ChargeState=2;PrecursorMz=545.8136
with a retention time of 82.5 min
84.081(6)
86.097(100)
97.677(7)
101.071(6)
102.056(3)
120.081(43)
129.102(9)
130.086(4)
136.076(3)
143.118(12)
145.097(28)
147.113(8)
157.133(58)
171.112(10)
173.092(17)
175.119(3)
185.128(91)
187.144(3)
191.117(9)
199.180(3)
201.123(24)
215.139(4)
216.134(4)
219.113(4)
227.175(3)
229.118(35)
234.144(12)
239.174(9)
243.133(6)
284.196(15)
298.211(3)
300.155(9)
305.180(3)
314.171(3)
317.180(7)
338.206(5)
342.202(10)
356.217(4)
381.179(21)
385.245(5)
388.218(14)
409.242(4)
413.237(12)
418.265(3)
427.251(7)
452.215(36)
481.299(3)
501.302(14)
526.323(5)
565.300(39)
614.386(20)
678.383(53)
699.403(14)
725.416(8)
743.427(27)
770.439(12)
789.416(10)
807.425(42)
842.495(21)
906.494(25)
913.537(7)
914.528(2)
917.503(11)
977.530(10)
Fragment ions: 147.11 = y1 +K; 234.14 = y2 +S; 381.18 = y3 +M[Oxidation]; 452.22 = y4 +A; 565.30 = y5 +L; 678.38 = y6 +L; 807.43 = y7 +E; 906.49 = y8 +V; 977.53 = y9 +A; 185.13 = b2 +LA; 284.20 = b3 +V; 413.24 = b4 +E; 526.32 = b5 +L; 129.10 = y1-H2O; 130.09 = y1-NH3; 216.13 = y2-H2O; 317.18 = y3-CH4SO; 388.22 = y4-CH4SO; 501.30 = y5-CH4SO; 614.39 = y6-CH4SO; 743.43 = y7-CH4SO; 789.42 = y7-H2O; 842.50 = y8-CH4SO; 913.54 = y9-CH4SO; 157.13 = a2; 385.25 = a4; 143.12 = AV-CO internal; 171.11 = AV internal; 199.18 = LL-CO internal; 201.12 = VE-CO internal; 215.14 = EL-CO internal; 227.18 = LL internal; 229.12 = VE internal; 243.13 = EL internal; 298.21 = LLA internal; 300.16 = AVE internal; 338.21 = ELL-H2O internal; 342.20 = VEL internal; 356.22 = ELL internal; 427.25 = ELLA internal; 84.08 = imm(K-NH3); 86.10 = imm(L/I); 102.06 = imm(E)
Match: LAVELLAM[Oxidation]SK, 0.99
Modified residues: oxidation on M8
Elemental formula: C48H87N11O15S
Monoisotopic mass: 1089.6104 Da
Mass error: +2.1 ppm
Bond coverage: 9 of 9

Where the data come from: The protease here was trypsin. Acquired on Q Exactive Plus with HCD.